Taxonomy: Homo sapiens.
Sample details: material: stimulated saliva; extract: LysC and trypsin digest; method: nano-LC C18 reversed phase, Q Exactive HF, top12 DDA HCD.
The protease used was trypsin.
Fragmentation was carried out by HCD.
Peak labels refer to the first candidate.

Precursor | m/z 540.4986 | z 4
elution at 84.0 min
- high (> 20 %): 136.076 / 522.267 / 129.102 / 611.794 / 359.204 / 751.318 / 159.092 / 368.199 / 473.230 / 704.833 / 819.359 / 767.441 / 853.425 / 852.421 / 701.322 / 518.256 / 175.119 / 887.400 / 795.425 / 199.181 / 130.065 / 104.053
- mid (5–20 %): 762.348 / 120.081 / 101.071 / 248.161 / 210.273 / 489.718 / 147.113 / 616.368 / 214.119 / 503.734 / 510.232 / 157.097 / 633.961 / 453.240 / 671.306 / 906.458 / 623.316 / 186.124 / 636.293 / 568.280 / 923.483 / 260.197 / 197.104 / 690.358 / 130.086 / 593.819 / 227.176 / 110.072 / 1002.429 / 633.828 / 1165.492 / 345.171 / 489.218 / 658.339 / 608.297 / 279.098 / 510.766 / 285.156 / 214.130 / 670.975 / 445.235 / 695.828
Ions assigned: immonium Q = 101.071 | immonium M = 104.053 | immonium Y = 136.076 | immonium W = 159.092 | y1 = 175.119 | b2-17 = 197.104 | b2 = 214.130 | YD internal = 279.098 | b3 = 345.171 | y3 = 359.204 | a4 = 445.235 | b4 = 473.230 | y8^2 = 510.766 | y4 = 522.267 | y9^2 = 568.280 | a5 = 608.297 | y10^2 = 611.794 | b5 = 636.293 | y11-18^2 = 695.828 | y16^3 = 701.322 | y11^2 = 704.833 | b6 = 751.318 | y12^2 = 762.348 | b13^2 = 819.359
Hits:
1. GRMQYDWSDRNLDYPSR (high, 99%)
Mods: none | Mass error: +0.1 ppm | Explained intensity: 50% | Taxon: Homo sapiens | Precursor neutral mass: 2157.965 Da